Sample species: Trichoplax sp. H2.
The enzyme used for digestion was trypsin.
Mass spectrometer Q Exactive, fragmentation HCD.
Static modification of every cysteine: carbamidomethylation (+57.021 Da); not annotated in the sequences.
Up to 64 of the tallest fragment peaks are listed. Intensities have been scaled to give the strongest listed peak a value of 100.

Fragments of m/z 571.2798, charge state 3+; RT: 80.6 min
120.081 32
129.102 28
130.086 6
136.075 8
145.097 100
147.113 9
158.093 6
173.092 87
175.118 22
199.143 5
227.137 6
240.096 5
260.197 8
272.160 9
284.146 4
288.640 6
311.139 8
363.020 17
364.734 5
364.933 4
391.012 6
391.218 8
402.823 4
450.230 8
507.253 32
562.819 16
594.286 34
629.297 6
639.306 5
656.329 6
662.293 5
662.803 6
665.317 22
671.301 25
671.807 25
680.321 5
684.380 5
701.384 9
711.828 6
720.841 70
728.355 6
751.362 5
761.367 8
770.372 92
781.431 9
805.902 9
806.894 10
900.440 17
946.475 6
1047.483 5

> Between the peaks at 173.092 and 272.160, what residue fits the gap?
The gap is 99.068, which matches valine (V), residue mass 99.068.

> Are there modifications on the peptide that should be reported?
No, none.

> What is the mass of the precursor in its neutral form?
That works out to 1710.818 Da: (m/z − 1.00728) × 3.

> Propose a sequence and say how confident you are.
TAVVEREDFASGTSSR
Confidence in the match: confident, 99%

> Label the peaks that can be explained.
120.081 = imm F; 145.097 = a2; 158.093 = y1-NH3; 173.092 = b2; 175.118 = y1; 199.143 = internal-VV; 272.160 = b3; 288.640 = y6-H2O 2+; 450.230 = y4; 507.253 = y5; 594.286 = y6; 662.293 = y12-H2O 2+; 665.317 = y7; 671.301 = y12 2+; 671.807 = y12 2+ 13C; 711.828 = y13-H2O 2+; 720.841 = y13 2+; 761.367 = y14-H2O 2+; 770.372 = y14 2+; 805.902 = y15 2+; 900.440 = b8

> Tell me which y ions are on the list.
y1, y4, y5, y6, y7, y12, y13, y14 and y15.